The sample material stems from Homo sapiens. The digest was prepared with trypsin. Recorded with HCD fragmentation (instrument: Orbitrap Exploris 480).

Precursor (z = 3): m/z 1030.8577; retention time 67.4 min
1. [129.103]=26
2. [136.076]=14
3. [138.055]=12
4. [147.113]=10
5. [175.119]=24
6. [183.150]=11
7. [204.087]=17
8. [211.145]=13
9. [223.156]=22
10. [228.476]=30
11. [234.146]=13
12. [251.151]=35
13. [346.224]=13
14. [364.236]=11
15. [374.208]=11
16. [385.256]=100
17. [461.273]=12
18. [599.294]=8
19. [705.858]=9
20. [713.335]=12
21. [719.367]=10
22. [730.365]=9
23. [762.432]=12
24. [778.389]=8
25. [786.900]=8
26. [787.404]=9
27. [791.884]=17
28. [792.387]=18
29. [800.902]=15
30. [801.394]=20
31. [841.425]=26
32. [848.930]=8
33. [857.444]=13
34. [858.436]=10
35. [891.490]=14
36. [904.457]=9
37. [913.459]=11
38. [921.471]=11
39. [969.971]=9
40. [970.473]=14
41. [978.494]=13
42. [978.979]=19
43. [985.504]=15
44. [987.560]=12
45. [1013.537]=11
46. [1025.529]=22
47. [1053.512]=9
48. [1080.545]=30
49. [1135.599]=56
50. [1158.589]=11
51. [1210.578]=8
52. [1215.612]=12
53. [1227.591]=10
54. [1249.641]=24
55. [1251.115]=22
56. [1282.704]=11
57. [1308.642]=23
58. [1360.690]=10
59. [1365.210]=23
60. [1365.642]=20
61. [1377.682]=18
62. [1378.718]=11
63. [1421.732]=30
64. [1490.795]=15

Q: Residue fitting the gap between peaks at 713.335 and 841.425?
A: The two peaks differ by 128.090; this matches lysine (K), residue mass 128.095.

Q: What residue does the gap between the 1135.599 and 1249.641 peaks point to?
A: The difference is 114.042, which corresponds to asparagine (N), residue mass 114.043.

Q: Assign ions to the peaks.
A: 147.113 y(1) | 234.146 y(2) | 461.273 y(4) | 762.432 y(7) | 891.490 y(8) | 1135.599 y(10) | 1249.641 y(11) | 1377.682 y(12) | 1490.795 y(13) | 599.294 b(5) | 713.335 b(6) | 841.425 b(7) | 1053.512 b(9) | 1227.591 b(11) | 719.367 b(13)++ | 800.902 b(14)++ | 857.444 b(15)++ | 921.471 b(16)++ | 978.494 b(17)++ | 1215.612 b(21)++ | 129.103 y(1)-H2O | 1360.690 y(12)-NH3 | 791.884 b(14)-H2O++ | 792.387 b(14)-NH3++ | 848.930 b(15)-NH3++ | 969.971 b(17)-NH3++ | 374.208 internal-PLY | 136.076 imm Y | 970.473 b(17)-NH3++ M+1

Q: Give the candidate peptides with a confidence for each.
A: QGREQNKPDSSPLYIQNPFETSLNISK [0.99]